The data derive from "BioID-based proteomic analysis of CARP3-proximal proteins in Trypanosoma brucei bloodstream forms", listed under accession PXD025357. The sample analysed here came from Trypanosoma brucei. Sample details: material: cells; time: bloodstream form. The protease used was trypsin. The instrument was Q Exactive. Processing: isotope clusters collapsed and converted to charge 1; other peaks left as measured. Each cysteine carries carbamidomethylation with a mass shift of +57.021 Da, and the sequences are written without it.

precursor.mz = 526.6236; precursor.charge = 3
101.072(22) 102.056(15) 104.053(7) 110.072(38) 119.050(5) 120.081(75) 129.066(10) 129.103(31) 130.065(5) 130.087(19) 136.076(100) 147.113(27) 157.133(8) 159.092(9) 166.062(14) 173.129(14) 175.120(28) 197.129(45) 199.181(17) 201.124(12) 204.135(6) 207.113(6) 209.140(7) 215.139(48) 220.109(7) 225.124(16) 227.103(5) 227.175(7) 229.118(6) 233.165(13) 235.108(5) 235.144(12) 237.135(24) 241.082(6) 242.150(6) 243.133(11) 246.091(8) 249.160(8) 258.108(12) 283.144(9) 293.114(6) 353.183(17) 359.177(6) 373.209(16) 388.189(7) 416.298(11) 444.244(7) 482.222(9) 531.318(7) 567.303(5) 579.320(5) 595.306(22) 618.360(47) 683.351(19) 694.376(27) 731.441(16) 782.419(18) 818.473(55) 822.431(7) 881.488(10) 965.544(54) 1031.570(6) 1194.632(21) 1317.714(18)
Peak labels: 175.120 is y1; 416.298 is y3; 531.318 is y4; 618.360 is y5; 731.441 is y6; 818.473 is y7; 965.544 is y8; 243.133 is b2; 1317.714 is y11-18; 225.124 is b2-18; 353.183 is b3-18; 482.222 is b4-18; 595.306 is b5-18; 102.056 is a1; 215.139 is a2; 444.244 is int. SDLK; 101.072 is imm. Q; 120.081 is imm. F
Interpretation: ELQEIFSISDLKR
Confidence: very high
Modified residues: none
Error: +1.8 ppm
Bond coverage: 8 of 12
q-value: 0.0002
From protein: RNA cytidine acetyltransferase (Tb05.3C6.740, Q582B4)
Position in protein: 842-854
Protein's organism: Trypanosoma brucei
Observed mass: 1576.849 Da